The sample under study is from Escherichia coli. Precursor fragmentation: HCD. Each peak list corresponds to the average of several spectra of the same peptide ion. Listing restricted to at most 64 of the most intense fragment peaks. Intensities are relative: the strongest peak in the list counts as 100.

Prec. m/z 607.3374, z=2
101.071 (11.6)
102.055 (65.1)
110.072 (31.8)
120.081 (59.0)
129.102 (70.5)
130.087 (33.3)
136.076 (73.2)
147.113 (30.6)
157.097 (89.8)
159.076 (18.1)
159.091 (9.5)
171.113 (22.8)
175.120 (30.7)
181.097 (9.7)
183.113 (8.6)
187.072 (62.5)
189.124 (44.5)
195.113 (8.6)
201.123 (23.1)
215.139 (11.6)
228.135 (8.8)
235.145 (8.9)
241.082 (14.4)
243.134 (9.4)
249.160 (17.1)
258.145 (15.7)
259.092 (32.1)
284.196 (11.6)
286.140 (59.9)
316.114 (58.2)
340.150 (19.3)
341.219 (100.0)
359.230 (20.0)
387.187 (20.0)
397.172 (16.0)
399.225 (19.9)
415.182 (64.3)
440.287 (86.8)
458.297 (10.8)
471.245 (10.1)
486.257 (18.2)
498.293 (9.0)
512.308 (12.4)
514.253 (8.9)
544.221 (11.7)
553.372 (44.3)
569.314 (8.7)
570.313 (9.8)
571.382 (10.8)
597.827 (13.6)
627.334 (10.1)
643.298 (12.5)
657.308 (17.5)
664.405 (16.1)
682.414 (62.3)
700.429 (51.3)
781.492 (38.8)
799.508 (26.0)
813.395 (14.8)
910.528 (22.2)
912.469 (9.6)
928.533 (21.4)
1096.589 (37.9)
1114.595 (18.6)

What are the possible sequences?
VGEEVEIVGIK[+42.0106] (confident)

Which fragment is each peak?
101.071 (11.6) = unassigned
102.055 (65.1) = immonium E
110.072 (31.8) = unassigned
120.081 (59.0) = unassigned
129.102 (70.5) = a2
130.087 (33.3) = unassigned
136.076 (73.2) = unassigned
147.113 (30.6) = unassigned
157.097 (89.8) = b2
159.076 (18.1) = unassigned
159.091 (9.5) = unassigned
171.113 (22.8) = y1-H2O
175.120 (30.7) = unassigned
181.097 (9.7) = unassigned
183.113 (8.6) = unassigned
187.072 (62.5) = unassigned
189.124 (44.5) = y1
195.113 (8.6) = unassigned
201.123 (23.1) = unassigned
215.139 (11.6) = unassigned
228.135 (8.8) = unassigned
235.145 (8.9) = unassigned
241.082 (14.4) = unassigned
243.134 (9.4) = unassigned
249.160 (17.1) = unassigned
258.145 (15.7) = a3
259.092 (32.1) = unassigned
284.196 (11.6) = y2-H2O
286.140 (59.9) = b3
316.114 (58.2) = internal GEE
340.150 (19.3) = unassigned
341.219 (100.0) = y3-H2O
359.230 (20.0) = y3
387.187 (20.0) = a4
397.172 (16.0) = b4-H2O
399.225 (19.9) = internal EIVG
415.182 (64.3) = b4
440.287 (86.8) = y4-H2O
458.297 (10.8) = y4
471.245 (10.1) = internal EVEI
486.257 (18.2) = a5
498.293 (9.0) = unassigned
512.308 (12.4) = unassigned
514.253 (8.9) = b5
544.221 (11.7) = unassigned
553.372 (44.3) = unassigned
569.314 (8.7) = unassigned
570.313 (9.8) = unassigned
571.382 (10.8) = y5
597.827 (13.6) = unassigned
627.334 (10.1) = unassigned
643.298 (12.5) = b6
657.308 (17.5) = unassigned
664.405 (16.1) = unassigned
682.414 (62.3) = y6-H2O
700.429 (51.3) = y6
781.492 (38.8) = y7-H2O
799.508 (26.0) = unassigned
813.395 (14.8) = unassigned
910.528 (22.2) = y8-H2O
912.469 (9.6) = b9
928.533 (21.4) = y8
1096.589 (37.9) = y10-H2O
1114.595 (18.6) = y10